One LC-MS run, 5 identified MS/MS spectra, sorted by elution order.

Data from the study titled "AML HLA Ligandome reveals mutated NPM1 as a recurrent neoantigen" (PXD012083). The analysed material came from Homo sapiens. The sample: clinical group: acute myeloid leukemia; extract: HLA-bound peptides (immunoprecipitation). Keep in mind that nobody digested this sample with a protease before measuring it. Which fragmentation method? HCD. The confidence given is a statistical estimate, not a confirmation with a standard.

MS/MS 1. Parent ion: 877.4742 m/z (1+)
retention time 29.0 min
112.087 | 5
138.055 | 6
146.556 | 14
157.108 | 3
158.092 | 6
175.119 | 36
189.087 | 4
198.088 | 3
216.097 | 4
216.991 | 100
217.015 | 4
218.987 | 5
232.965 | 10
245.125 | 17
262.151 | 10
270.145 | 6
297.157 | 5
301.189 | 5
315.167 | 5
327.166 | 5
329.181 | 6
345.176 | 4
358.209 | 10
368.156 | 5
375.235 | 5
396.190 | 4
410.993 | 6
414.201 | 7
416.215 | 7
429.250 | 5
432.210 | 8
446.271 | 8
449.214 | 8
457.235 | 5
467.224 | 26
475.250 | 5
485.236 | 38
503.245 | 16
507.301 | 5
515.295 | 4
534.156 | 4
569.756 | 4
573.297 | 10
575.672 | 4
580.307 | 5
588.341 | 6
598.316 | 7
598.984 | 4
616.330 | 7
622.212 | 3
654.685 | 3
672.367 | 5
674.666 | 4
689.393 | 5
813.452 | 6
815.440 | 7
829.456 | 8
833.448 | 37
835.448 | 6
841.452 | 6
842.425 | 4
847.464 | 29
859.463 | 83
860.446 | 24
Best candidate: STVGSAISR (99%)
Explained intensity: 45%
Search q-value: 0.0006
Measured neutral mass: 876.467 Da
Peak identities:
112.087 | 5 = immonium R-17
138.055 | 6 = ?
146.556 | 14 = ?
157.108 | 3 = y1-18
158.092 | 6 = ?
175.119 | 36 = y1
189.087 | 4 = b2
198.088 | 3 = internal GSA-18
216.097 | 4 = internal GSA
216.991 | 100 = ?
217.015 | 4 = ?
218.987 | 5 = ?
232.965 | 10 = ?
245.125 | 17 = ?
262.151 | 10 = y2
270.145 | 6 = ?
297.157 | 5 = ?
301.189 | 5 = ?
315.167 | 5 = internal VGSA
327.166 | 5 = b4-18
329.181 | 6 = internal GSAI
345.176 | 4 = b4
358.209 | 10 = ?
368.156 | 5 = ?
375.235 | 5 = y3
396.190 | 4 = ?
410.993 | 6 = ?
414.201 | 7 = b5-18
416.215 | 7 = ?
429.250 | 5 = y4-17
432.210 | 8 = b5
446.271 | 8 = y4
449.214 | 8 = ?
457.235 | 5 = ?
467.224 | 26 = ?
475.250 | 5 = a6
485.236 | 38 = b6-18
503.245 | 16 = b6
507.301 | 5 = ?
515.295 | 4 = y5-18
534.156 | 4 = ?
569.756 | 4 = ?
573.297 | 10 = y6-17
575.672 | 4 = ?
580.307 | 5 = ?
588.341 | 6 = ?
598.316 | 7 = b7-18
598.984 | 4 = ?
616.330 | 7 = b7
622.212 | 3 = ?
654.685 | 3 = ?
672.367 | 5 = y7-17
674.666 | 4 = ?
689.393 | 5 = y7
813.452 | 6 = ?
815.440 | 7 = ?
829.456 | 8 = ?
833.448 | 37 = ?
835.448 | 6 = ?
841.452 | 6 = ?
842.425 | 4 = ?
847.464 | 29 = ?
859.463 | 83 = p-18
860.446 | 24 = p-17

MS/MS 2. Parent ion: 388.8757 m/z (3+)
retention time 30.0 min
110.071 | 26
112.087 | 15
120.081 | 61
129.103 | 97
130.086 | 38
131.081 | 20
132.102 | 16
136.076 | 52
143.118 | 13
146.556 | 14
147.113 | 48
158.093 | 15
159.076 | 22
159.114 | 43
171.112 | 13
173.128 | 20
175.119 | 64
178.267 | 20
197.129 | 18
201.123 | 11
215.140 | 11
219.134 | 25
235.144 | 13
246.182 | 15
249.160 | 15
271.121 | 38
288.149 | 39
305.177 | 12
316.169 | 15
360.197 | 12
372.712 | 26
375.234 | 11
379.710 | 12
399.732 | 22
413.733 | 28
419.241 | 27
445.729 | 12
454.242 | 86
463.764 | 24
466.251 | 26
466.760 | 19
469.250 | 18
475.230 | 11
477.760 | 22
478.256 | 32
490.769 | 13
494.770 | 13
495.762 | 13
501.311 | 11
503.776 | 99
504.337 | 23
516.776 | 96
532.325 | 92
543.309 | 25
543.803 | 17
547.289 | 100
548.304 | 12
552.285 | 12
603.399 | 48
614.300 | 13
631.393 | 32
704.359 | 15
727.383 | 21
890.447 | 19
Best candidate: ASVYIREGNR (99%)
Explained intensity: 38%
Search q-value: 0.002
Measured neutral mass: 1163.605 Da
Peak identities:
110.071 | 26 = ?
112.087 | 15 = immonium R-17
120.081 | 61 = ?
129.103 | 97 = ?
130.086 | 38 = ?
131.081 | 20 = a2
132.102 | 16 = ?
136.076 | 52 = immonium Y
143.118 | 13 = ?
146.556 | 14 = ?
147.113 | 48 = ?
158.093 | 15 = y1-17
159.076 | 22 = b2
159.114 | 43 = ?
171.112 | 13 = ?
173.128 | 20 = ?
175.119 | 64 = y1
178.267 | 20 = ?
197.129 | 18 = ?
201.123 | 11 = ?
215.140 | 11 = ?
219.134 | 25 = ?
235.144 | 13 = ?
246.182 | 15 = ?
249.160 | 15 = ?
271.121 | 38 = ?
288.149 | 39 = ?
305.177 | 12 = ?
316.169 | 15 = y5^2
360.197 | 12 = ?
372.712 | 26 = y6^2
375.234 | 11 = ?
379.710 | 12 = ?
399.732 | 22 = ?
413.733 | 28 = ?
419.241 | 27 = ?
445.729 | 12 = y7-17^2
454.242 | 86 = y7^2
463.764 | 24 = ?
466.251 | 26 = ?
466.760 | 19 = ?
469.250 | 18 = ?
475.230 | 11 = y4
477.760 | 22 = ?
478.256 | 32 = ?
490.769 | 13 = ?
494.770 | 13 = y8-18^2
495.762 | 13 = b9^2
501.311 | 11 = ?
503.776 | 99 = y8^2
504.337 | 23 = ?
516.776 | 96 = ?
532.325 | 92 = internal VYIR
543.309 | 25 = ?
543.803 | 17 = ?
547.289 | 100 = y9^2
548.304 | 12 = ?
552.285 | 12 = ?
603.399 | 48 = ?
614.300 | 13 = y5-17
631.393 | 32 = ?
704.359 | 15 = ?
727.383 | 21 = y6-17
890.447 | 19 = y7-17

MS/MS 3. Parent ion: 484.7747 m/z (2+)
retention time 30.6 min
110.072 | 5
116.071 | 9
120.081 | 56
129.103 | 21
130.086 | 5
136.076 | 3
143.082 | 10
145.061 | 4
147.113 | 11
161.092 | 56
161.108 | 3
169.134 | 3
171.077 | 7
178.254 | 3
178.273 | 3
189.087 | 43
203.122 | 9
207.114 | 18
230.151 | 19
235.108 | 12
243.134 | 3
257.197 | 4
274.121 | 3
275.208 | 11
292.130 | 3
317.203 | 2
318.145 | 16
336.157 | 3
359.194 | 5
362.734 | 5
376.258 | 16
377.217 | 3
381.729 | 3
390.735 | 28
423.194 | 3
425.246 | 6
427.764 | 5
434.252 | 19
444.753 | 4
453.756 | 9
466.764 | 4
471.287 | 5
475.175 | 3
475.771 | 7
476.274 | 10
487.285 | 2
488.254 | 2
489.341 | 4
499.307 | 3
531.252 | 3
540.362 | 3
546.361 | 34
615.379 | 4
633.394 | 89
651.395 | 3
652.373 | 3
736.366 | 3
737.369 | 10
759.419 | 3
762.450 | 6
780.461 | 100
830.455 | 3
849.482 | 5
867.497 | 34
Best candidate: TSFSGITKK (99%)
Explained intensity: 83%
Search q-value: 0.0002
Measured neutral mass: 967.535 Da
Peak identities:
110.072 | 5 = ?
116.071 | 9 = ?
120.081 | 56 = immonium F
129.103 | 21 = y1-18
130.086 | 5 = y1-17
136.076 | 3 = ?
143.082 | 10 = ?
145.061 | 4 = internal SG
147.113 | 11 = y1
161.092 | 56 = a2
161.108 | 3 = ?
169.134 | 3 = ?
171.077 | 7 = b2-18
178.254 | 3 = ?
178.273 | 3 = ?
189.087 | 43 = b2
203.122 | 9 = ?
207.114 | 18 = internal SF-28
230.151 | 19 = internal TK
235.108 | 12 = internal SF
243.134 | 3 = ?
257.197 | 4 = y2-18
274.121 | 3 = internal FSG-18
275.208 | 11 = y2
292.130 | 3 = internal FSG
317.203 | 2 = y6^2
318.145 | 16 = b3-18
336.157 | 3 = b3
359.194 | 5 = internal SGIT
362.734 | 5 = ?
376.258 | 16 = y3
377.217 | 3 = ?
381.729 | 3 = y7-18^2
390.735 | 28 = y7^2
423.194 | 3 = b4
425.246 | 6 = y8-18^2
427.764 | 5 = ?
434.252 | 19 = y8^2
444.753 | 4 = ?
453.756 | 9 = ?
466.764 | 4 = ?
471.287 | 5 = ?
475.175 | 3 = ?
475.771 | 7 = p-18^2
476.274 | 10 = ?
487.285 | 2 = ?
488.254 | 2 = ?
489.341 | 4 = y4
499.307 | 3 = ?
531.252 | 3 = ?
540.362 | 3 = ?
546.361 | 34 = y5
615.379 | 4 = y6-18
633.394 | 89 = y6
651.395 | 3 = ?
652.373 | 3 = ?
736.366 | 3 = ?
737.369 | 10 = ?
759.419 | 3 = ?
762.450 | 6 = y7-18
780.461 | 100 = y7
830.455 | 3 = ?
849.482 | 5 = y8-18
867.497 | 34 = y8

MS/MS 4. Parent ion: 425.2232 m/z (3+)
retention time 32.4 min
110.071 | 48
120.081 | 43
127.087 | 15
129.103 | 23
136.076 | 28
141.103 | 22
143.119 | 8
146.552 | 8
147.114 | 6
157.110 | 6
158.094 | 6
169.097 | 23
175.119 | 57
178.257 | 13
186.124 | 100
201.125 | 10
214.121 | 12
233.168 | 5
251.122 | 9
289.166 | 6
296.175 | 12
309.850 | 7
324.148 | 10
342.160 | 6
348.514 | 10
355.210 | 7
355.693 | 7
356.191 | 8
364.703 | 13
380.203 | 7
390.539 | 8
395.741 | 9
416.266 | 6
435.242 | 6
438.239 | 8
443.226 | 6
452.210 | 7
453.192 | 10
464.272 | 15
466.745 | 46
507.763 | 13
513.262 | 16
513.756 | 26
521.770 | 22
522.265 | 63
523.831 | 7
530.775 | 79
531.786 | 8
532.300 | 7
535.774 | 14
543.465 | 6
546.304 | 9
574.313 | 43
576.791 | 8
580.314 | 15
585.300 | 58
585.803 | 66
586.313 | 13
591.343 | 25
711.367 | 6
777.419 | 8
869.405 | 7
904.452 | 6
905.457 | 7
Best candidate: NVQGFHPYRR (99%)
Explained intensity: 53%
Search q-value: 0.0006
Measured neutral mass: 1272.648 Da
Peak identities:
110.071 | 48 = immonium H
120.081 | 43 = immonium F
127.087 | 15 = ?
129.103 | 23 = ?
136.076 | 28 = immonium Y
141.103 | 22 = ?
143.119 | 8 = ?
146.552 | 8 = ?
147.114 | 6 = ?
157.110 | 6 = y1-18
158.094 | 6 = y1-17
169.097 | 23 = ?
175.119 | 57 = y1
178.257 | 13 = ?
186.124 | 100 = a2
201.125 | 10 = ?
214.121 | 12 = b2
233.168 | 5 = ?
251.122 | 9 = ?
289.166 | 6 = ?
296.175 | 12 = y4^2
309.850 | 7 = ?
324.148 | 10 = ?
342.160 | 6 = b6^2
348.514 | 10 = ?
355.210 | 7 = ?
355.693 | 7 = ?
356.191 | 8 = y5-17^2
364.703 | 13 = y5^2
380.203 | 7 = ?
390.539 | 8 = ?
395.741 | 9 = ?
416.266 | 6 = ?
435.242 | 6 = ?
438.239 | 8 = y6^2
443.226 | 6 = ?
452.210 | 7 = ?
453.192 | 10 = ?
464.272 | 15 = ?
466.745 | 46 = y7^2
507.763 | 13 = ?
513.262 | 16 = ?
513.756 | 26 = ?
521.770 | 22 = ?
522.265 | 63 = y8-17^2
523.831 | 7 = ?
530.775 | 79 = y8^2
531.786 | 8 = ?
532.300 | 7 = ?
535.774 | 14 = ?
543.465 | 6 = ?
546.304 | 9 = ?
574.313 | 43 = y4-17
576.791 | 8 = ?
580.314 | 15 = y9^2
585.300 | 58 = ?
585.803 | 66 = ?
586.313 | 13 = ?
591.343 | 25 = y4
711.367 | 6 = y5-17
777.419 | 8 = ?
869.405 | 7 = ?
904.452 | 6 = ?
905.457 | 7 = ?

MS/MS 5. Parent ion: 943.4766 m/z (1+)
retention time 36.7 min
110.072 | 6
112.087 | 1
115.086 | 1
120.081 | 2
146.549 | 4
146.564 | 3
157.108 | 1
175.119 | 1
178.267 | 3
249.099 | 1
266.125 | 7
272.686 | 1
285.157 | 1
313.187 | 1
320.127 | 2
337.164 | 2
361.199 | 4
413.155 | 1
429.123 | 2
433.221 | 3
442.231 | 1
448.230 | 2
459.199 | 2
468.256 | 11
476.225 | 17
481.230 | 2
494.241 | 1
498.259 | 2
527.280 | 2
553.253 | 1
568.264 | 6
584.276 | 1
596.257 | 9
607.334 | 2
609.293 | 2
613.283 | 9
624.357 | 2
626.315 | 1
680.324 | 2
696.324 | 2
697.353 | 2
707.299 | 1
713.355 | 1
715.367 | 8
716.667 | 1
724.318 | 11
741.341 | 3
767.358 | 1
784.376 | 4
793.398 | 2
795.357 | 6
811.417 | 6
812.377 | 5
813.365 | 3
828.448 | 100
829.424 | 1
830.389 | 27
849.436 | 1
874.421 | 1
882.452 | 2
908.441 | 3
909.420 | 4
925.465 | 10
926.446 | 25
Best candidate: DGFRHQAL (99%)
Explained intensity: 70%
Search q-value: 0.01
Measured neutral mass: 942.469 Da
Peak identities:
110.072 | 6 = immonium H
112.087 | 1 = immonium R-17
115.086 | 1 = ?
120.081 | 2 = immonium F
146.549 | 4 = ?
146.564 | 3 = ?
157.108 | 1 = ?
175.119 | 1 = ?
178.267 | 3 = ?
249.099 | 1 = ?
266.125 | 7 = internal HQ
272.686 | 1 = ?
285.157 | 1 = ?
313.187 | 1 = y3-18
320.127 | 2 = b3
337.164 | 2 = internal HQA
361.199 | 4 = internal GFR
413.155 | 1 = ?
429.123 | 2 = ?
433.221 | 3 = ?
442.231 | 1 = ?
448.230 | 2 = a4
459.199 | 2 = b4-17
468.256 | 11 = y4
476.225 | 17 = b4
481.230 | 2 = ?
494.241 | 1 = ?
498.259 | 2 = internal GFRH
527.280 | 2 = ?
553.253 | 1 = ?
568.264 | 6 = ?
584.276 | 1 = ?
596.257 | 9 = b5-17
607.334 | 2 = y5-17
609.293 | 2 = ?
613.283 | 9 = b5
624.357 | 2 = y5
626.315 | 1 = ?
680.324 | 2 = ?
696.324 | 2 = ?
697.353 | 2 = ?
707.299 | 1 = ?
713.355 | 1 = ?
715.367 | 8 = ?
716.667 | 1 = ?
724.318 | 11 = b6-17
741.341 | 3 = b6
767.358 | 1 = ?
784.376 | 4 = ?
793.398 | 2 = ?
795.357 | 6 = b7-17
811.417 | 6 = y7-17
812.377 | 5 = b7
813.365 | 3 = ?
828.448 | 100 = y7
829.424 | 1 = ?
830.389 | 27 = ?
849.436 | 1 = ?
874.421 | 1 = ?
882.452 | 2 = ?
908.441 | 3 = ?
909.420 | 4 = ?
925.465 | 10 = p-18
926.446 | 25 = p-17